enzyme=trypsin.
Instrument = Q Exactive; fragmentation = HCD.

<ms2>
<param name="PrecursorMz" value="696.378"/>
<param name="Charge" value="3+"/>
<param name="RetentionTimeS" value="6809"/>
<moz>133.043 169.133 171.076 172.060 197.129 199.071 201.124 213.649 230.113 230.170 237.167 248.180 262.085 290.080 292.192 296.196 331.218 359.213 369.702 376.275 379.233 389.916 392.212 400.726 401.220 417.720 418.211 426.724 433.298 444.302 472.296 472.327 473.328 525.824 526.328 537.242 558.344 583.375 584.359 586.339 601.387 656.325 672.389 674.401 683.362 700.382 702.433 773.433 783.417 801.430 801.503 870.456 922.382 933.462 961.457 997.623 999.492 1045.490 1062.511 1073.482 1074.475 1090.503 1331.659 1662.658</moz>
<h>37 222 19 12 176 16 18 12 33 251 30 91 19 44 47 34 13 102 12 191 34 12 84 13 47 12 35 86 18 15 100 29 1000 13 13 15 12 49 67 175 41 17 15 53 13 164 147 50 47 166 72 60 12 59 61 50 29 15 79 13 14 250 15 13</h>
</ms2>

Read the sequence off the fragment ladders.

Given a precursor m/z of 696.378 and a charge of 3+, the neutral mass equals 2086.112 Da.

y series read C-terminus first; origin at water plus a proton (19.018):
y1 376.275: +357.257 = K(+229.16)
y2 473.328: +97.053 = P
y3 601.387: +128.059 = Q
y4 702.433: +101.046 = T
y5 801.503: +99.070 = V
y7 997.623: +196.120 = a gap, perhaps P + V
The gap from the last y ion to the whole peptide (MH+) is 1089.50, which corresponds to an unread stretch

Here is the b series, read from the N-terminus and starting from a proton (1.007):
b1 359.213: +358.206 = E with the terminal +229.16
b2 472.296: +113.083 = L/I
b3 586.339: +114.043 = N
b4 700.382: +114.043 = N
b5 801.430: +101.048 = T
b6 961.457: +160.027 = C(+57.02)
b7 1090.503: +129.046 = E

Partial sequence: (tmt)-ELNNTC(cam)E(196.120 Da)VTQPK(tmt). Mass does not tell L from I, so L stands for either.

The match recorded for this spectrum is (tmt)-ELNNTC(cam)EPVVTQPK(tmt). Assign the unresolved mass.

196.120: PV, 196.121 by calculation
The whole peptide comes to 2086.113 Da, against 2086.112 measured.

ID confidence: very strong, 99%
Peak assignments:
| m/z | ion |
|---|---|
| 133.04 | Imm-C(cam) |
| 169.13 | int. PV-CO |
| 197.13 | int. PV |
| 201.12 | int. VT |
| 230.11 | int. TQ |
| 230.17 | tag ion |
| 237.17 | y2^2 |
| 262.09 | int. TC(cam) |
| 290.08 | int. C(cam)E |
| 296.20 | int. PVV |
| 331.22 | a1 |
| 359.21 | b1 |
| 376.28 | y1 |
| 444.30 | a2 |
| 472.30 | b2 |
| 473.33 | y2 |
| 558.34 | a3 |
| 583.38 | y3-H2O |
| 584.36 | y3-NH3 |
| 586.34 | b3 |
| 601.39 | y3 |
| 672.39 | a4 |
| 683.36 | b4-NH3 |
| 700.38 | b4 |
| 702.43 | y4 |
| 773.43 | a5 |
| 783.42 | b5-H2O |
| 801.43 | b5 |
| 801.50 | y5 |
| 933.46 | a6 |
| 961.46 | b6 |
| 997.62 | y7 |
| 1062.51 | a7 |
| 1073.48 | b7-NH3 |
| 1090.50 | b7 |